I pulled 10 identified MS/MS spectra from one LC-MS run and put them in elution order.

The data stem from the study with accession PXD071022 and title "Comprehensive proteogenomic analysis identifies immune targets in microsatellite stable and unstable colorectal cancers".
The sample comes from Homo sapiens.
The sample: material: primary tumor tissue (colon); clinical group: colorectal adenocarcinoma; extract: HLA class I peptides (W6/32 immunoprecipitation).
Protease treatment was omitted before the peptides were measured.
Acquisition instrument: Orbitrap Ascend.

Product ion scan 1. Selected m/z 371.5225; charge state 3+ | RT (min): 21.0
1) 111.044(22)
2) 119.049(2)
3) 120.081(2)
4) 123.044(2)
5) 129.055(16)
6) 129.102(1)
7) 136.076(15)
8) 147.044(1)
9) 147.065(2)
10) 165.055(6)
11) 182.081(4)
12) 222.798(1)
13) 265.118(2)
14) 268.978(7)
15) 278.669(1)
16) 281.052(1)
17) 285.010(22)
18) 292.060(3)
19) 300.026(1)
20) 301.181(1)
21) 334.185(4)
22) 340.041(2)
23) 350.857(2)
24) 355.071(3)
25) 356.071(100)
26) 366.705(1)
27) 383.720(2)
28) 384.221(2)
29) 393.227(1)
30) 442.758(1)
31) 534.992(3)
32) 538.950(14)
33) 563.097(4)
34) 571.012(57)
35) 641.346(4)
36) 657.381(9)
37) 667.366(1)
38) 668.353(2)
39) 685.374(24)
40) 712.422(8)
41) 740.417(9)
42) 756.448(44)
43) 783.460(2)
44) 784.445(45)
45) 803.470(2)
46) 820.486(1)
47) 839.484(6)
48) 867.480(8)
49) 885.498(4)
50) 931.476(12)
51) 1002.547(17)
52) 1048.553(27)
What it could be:
1. RPRSSTVM(+15.99)Y, strong
Theoretical neutral mass: 1111.5444 Da | Share of listed intensity explained: 32% | Backbone bonds with an ion: 3 of 8 | Observed mass: 1111.546 Da | Order not fixed by the main ion series: R1-T6
Peak assignments: 136.076 -> Imm-Y | 182.081 -> y1 | 265.118 -> y2-64 | 334.185 -> b6-18^2 | 383.720 -> b7-18^2 | 657.381 -> a6 | 667.366 -> b6-18 | 668.353 -> b6-17 | 685.374 -> b6 | 756.448 -> a7 | 784.445 -> b7 | 867.480 -> b8-64 | 931.476 -> b8

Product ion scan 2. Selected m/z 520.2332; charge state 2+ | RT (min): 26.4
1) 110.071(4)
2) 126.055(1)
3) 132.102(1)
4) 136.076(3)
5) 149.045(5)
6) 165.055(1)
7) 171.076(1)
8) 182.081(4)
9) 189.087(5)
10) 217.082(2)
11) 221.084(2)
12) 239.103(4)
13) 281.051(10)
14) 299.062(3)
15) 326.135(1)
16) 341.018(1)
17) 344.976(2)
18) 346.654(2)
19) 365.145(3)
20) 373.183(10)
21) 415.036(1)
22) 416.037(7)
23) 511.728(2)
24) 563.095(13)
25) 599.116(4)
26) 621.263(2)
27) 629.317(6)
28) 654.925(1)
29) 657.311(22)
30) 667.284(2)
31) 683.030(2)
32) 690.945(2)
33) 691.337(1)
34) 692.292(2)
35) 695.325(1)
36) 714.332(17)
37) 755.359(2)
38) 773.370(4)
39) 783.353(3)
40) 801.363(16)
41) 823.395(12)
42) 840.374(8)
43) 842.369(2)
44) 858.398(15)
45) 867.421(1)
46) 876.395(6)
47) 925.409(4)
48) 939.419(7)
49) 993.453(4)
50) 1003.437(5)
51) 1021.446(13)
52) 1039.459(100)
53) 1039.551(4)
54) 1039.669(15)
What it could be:
1. RTDFHGSGY, very strong
Theoretical neutral mass: 1038.4519 Da | Share of listed intensity explained: 56% | Backbone bonds with an ion: 5 of 8 | Observed mass: 1038.452 Da | Order not fixed by the main ion series: R1-D3, F4-H5
Peak assignments: 110.071 -> Imm-H | 136.076 -> Imm-Y | 182.081 -> y1 | 239.103 -> y2 | 326.135 -> y3 | 365.145 -> y4-18 | 373.183 -> b3 | 629.317 -> a5 | 657.311 -> b5 | 667.284 -> y6 | 714.332 -> b6 | 773.370 -> a7 | 783.353 -> b7-18 | 801.363 -> b7 | 840.374 -> b8-18 | 1039.459 -> p

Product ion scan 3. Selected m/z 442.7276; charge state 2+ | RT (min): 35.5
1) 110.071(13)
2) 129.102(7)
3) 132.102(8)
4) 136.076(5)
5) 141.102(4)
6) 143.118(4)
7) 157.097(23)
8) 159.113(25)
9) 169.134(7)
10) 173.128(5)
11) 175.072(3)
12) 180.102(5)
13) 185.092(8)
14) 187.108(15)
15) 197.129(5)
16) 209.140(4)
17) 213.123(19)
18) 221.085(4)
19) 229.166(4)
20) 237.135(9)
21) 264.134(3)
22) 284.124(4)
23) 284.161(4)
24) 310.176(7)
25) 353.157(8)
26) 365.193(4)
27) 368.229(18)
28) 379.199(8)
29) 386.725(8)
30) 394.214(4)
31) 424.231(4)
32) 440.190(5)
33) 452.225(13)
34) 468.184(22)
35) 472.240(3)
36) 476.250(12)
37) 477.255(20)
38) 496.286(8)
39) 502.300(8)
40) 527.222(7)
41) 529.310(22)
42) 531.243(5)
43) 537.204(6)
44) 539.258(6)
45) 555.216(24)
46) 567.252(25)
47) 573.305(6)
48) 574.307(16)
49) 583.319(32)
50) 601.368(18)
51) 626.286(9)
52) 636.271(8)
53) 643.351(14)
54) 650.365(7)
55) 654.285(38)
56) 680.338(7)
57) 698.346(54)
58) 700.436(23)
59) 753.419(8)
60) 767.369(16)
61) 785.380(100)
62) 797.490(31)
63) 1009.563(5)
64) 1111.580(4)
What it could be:
1. VSDSGAHVL, very strong
Theoretical neutral mass: 883.4399 Da | Share of listed intensity explained: 45% | Backbone bonds with an ion: 7 of 8 | Observed mass: 883.441 Da | Order not fixed by the main ion series: G5-A6
Peak assignments: 110.071 -> Imm-H | 132.102 -> y1 | 159.113 -> a2 | 187.108 -> b2 | 209.140 -> int HV-28 | 237.135 -> int HV | 284.124 -> b3-18 | 353.157 -> int SGAH | 365.193 -> int GAHV | 368.229 -> y3 | 496.286 -> y5 | 583.319 -> y6 | 626.286 -> a7 | 636.271 -> b7-18 | 654.285 -> b7 | 680.338 -> y7-18 | 698.346 -> y7 | 767.369 -> y8-18 | 785.380 -> y8

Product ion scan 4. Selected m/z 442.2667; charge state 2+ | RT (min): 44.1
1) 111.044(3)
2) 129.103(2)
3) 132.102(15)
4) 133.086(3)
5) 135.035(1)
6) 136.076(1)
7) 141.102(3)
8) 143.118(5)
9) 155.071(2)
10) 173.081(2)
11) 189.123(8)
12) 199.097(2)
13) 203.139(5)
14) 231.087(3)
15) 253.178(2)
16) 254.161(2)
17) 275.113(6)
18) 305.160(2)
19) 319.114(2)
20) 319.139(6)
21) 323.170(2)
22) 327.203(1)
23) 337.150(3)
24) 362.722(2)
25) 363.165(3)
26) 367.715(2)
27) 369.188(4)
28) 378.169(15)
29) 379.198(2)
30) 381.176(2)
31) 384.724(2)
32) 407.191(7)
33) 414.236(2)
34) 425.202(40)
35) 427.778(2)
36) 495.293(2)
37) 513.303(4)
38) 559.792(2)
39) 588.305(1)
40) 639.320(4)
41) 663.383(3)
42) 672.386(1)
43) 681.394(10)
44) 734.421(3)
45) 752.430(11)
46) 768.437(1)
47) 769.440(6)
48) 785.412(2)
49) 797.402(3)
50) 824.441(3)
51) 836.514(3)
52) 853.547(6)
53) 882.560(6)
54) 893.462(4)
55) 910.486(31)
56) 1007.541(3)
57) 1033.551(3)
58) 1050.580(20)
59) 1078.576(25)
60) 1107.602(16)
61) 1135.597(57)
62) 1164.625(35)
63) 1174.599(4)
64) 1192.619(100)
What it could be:
1. TPKSVPAAL, strong
Theoretical neutral mass: 882.5175 Da | Share of listed intensity explained: 11% | Backbone bonds with an ion: 5 of 8 | Observed mass: 882.519 Da | Order not fixed by the main ion series: T1-K3, P6-A7
Peak assignments: 132.102 -> y1 | 203.139 -> y2 | 327.203 -> b3 | 367.715 -> b8-18^2 | 414.236 -> b4 | 495.293 -> b5-18 | 513.303 -> b5 | 663.383 -> b7-18 | 681.394 -> b7 | 734.421 -> b8-18 | 752.430 -> b8

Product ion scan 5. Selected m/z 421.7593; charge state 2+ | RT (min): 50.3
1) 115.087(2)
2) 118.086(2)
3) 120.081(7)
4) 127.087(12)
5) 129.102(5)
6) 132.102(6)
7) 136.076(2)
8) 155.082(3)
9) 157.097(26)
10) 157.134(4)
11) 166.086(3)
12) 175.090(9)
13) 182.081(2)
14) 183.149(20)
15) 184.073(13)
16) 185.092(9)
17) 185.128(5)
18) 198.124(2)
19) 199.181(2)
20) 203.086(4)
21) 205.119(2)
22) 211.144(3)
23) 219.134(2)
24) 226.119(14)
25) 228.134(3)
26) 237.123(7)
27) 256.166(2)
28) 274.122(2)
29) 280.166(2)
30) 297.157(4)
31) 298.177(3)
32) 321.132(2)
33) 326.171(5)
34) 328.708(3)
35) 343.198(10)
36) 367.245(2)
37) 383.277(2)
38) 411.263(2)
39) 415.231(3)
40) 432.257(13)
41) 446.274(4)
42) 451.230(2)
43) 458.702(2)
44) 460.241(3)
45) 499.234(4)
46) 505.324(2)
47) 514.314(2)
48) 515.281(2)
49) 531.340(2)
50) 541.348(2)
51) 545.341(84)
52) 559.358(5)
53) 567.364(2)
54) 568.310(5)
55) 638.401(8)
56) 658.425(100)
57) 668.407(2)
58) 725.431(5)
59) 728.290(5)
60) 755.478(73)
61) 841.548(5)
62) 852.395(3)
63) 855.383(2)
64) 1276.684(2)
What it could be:
1. SPILRASV, very strong
Theoretical neutral mass: 841.5022 Da | Share of listed intensity explained: 65% | Backbone bonds with an ion: 7 of 7 | Observed mass: 841.504 Da | Order not fixed by the main ion series: none
Peak assignments: 118.086 -> y1 | 157.097 -> a2 | 183.149 -> int PI-28 | 185.092 -> b2 | 205.119 -> y2 | 211.144 -> int PI | 280.166 -> b3-18 | 298.177 -> b3 | 383.277 -> int ILR | 411.263 -> b4 | 415.231 -> y4-17 | 432.257 -> y4 | 545.341 -> y5 | 567.364 -> b5 | 638.401 -> b6 | 658.425 -> y6 | 725.431 -> b7 | 755.478 -> y7
Probable co-eluting peptide: AMAPGAPQV/2 at m/z 421.22, with 203.086 -> b2 | 274.122 -> b3 | 343.198 -> y3 | 499.234 -> b6 | 568.310 -> y6

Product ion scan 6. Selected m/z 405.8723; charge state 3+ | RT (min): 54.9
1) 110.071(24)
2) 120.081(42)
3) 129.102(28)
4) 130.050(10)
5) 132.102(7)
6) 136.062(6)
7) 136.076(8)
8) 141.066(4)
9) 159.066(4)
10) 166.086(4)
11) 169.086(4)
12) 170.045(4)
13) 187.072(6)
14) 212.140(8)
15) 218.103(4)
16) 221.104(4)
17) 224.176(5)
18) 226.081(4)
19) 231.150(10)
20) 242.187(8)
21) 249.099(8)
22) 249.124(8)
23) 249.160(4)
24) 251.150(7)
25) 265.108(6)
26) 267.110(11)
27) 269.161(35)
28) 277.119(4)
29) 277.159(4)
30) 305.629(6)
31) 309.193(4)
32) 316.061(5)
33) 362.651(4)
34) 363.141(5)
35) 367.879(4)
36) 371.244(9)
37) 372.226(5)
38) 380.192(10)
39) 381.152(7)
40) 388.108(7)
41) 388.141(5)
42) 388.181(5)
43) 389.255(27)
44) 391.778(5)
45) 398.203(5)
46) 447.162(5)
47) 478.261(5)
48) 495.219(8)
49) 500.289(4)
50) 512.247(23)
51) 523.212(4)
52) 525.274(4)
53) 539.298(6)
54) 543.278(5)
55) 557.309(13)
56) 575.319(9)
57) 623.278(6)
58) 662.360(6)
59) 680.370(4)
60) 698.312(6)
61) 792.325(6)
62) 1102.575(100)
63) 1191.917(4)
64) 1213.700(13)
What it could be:
1. KLFEGENEHL, very strong
Theoretical neutral mass: 1214.5932 Da | Share of listed intensity explained: 42% | Backbone bonds with an ion: 8 of 9 | Observed mass: 1214.595 Da | Order not fixed by the main ion series: K1-L2
Peak assignments: 110.071 -> Imm-H | 120.081 -> Imm-F | 132.102 -> y1 | 224.176 -> b2-18 | 242.187 -> b2 | 251.150 -> y2-18 | 269.161 -> y2 | 363.141 -> int NEH-18 | 371.244 -> b3-18 | 372.226 -> b3-17 | 380.192 -> y3-18 | 381.152 -> int NEH | 389.255 -> b3 | 398.203 -> y3 | 495.219 -> y4-17 | 500.289 -> b4-18 | 512.247 -> y4 | 557.309 -> b5-18 | 575.319 -> b5 | 623.278 -> y5-18 | 698.312 -> y6

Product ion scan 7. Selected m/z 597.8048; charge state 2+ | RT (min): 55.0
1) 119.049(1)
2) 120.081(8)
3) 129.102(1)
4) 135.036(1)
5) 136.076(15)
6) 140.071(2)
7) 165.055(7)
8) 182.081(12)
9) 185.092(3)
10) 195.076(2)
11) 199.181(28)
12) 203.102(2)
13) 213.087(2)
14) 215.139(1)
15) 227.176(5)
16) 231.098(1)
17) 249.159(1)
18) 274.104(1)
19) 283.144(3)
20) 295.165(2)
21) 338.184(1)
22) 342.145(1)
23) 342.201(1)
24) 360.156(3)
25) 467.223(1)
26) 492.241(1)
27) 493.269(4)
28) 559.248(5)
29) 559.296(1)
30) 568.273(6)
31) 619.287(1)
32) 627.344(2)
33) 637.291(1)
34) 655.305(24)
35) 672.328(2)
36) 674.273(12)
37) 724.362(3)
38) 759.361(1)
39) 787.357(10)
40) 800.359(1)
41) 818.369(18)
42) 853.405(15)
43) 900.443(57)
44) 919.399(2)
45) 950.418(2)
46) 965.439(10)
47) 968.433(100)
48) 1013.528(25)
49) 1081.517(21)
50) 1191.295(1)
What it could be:
1. IIDERTGDIY, very strong
Theoretical neutral mass: 1193.5928 Da | Share of listed intensity explained: 66% | Backbone bonds with an ion: 7 of 9 | Observed mass: 1193.595 Da | Order not fixed by the main ion series: T6-D8
Peak assignments: 136.076 -> Imm-Y | 182.081 -> y1 | 199.181 -> a2 | 227.176 -> b2 | 274.104 -> int TGD | 295.165 -> y2 | 342.201 -> b3 | 627.344 -> b5 | 724.362 -> y6 | 853.405 -> y7 | 900.443 -> b8 | 950.418 -> y8-18 | 968.433 -> y8 | 1013.528 -> b9 | 1081.517 -> y9
Probable co-eluting peptide: ETFYSTERY/2 at m/z 598.27, with 231.098 -> b2 | 338.184 -> y2 | 467.223 -> y3 | 568.273 -> y4 | 655.305 -> y5 | 818.369 -> y6 | 965.439 -> y7

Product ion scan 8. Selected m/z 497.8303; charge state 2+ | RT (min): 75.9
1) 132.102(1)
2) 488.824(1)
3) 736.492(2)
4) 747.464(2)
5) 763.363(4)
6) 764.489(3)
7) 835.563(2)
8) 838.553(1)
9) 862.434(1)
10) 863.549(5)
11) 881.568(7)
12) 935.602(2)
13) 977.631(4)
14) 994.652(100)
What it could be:
1. RPRGLALVL, strong
Theoretical neutral mass: 993.6447 Da | Share of listed intensity explained: 87% | Backbone bonds with an ion: 3 of 8 | Observed mass: 993.646 Da | Order not fixed by the main ion series: P2-L7
Peak assignments: 132.102 -> y1 | 488.824 -> p-18^2 | 736.492 -> a7 | 747.464 -> b7-17 | 764.489 -> b7 | 835.563 -> a8 | 838.553 -> y8 | 863.549 -> b8 | 994.652 -> p

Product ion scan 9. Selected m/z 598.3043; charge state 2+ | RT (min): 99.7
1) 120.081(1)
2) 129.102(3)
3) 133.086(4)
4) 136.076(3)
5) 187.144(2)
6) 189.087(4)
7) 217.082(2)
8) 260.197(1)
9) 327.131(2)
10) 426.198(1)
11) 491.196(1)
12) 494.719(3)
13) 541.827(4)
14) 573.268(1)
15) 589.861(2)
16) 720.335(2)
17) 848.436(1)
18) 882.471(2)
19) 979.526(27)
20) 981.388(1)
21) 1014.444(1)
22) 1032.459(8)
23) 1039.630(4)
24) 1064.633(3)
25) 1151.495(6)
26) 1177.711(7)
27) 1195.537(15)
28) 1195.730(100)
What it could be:
1. SEPNDVFFKL, strong
Theoretical neutral mass: 1194.5921 Da | Share of listed intensity explained: 18% | Backbone bonds with an ion: 3 of 9 | Observed mass: 1194.594 Da | Order not fixed by the main ion series: S1-E2, N4-F8, K9-L10
Peak assignments: 120.081 -> Imm-F | 189.087 -> a2 | 217.082 -> b2 | 260.197 -> y2 | 882.471 -> y7 | 979.526 -> y8

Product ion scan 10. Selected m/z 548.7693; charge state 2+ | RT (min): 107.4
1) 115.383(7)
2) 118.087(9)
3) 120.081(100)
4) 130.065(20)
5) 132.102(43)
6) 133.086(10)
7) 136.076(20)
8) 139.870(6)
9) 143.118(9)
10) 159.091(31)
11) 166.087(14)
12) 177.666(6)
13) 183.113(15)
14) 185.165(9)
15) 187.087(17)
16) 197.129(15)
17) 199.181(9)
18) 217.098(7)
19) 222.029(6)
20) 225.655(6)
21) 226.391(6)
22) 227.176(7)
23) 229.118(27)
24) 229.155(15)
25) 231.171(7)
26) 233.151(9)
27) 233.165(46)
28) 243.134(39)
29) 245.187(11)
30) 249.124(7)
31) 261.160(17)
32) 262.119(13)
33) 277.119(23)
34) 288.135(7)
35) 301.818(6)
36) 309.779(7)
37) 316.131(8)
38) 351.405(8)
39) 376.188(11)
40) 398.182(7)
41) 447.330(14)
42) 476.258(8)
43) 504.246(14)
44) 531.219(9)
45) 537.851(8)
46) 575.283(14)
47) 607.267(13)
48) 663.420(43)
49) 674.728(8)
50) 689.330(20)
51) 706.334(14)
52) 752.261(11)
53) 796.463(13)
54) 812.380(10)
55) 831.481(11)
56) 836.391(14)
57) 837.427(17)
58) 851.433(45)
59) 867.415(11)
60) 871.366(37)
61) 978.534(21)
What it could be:
1. FLDQANFEL, very strong
Theoretical neutral mass: 1095.5237 Da | Share of listed intensity explained: 32% | Backbone bonds with an ion: 7 of 8 | Observed mass: 1095.524 Da | Order not fixed by the main ion series: F1-L2
Peak assignments: 120.081 -> Imm-F | 132.102 -> y1 | 233.165 -> a2 | 243.134 -> y2-18 | 261.160 -> b2 | 376.188 -> b3 | 504.246 -> b4 | 575.283 -> b5 | 689.330 -> b6 | 836.391 -> b7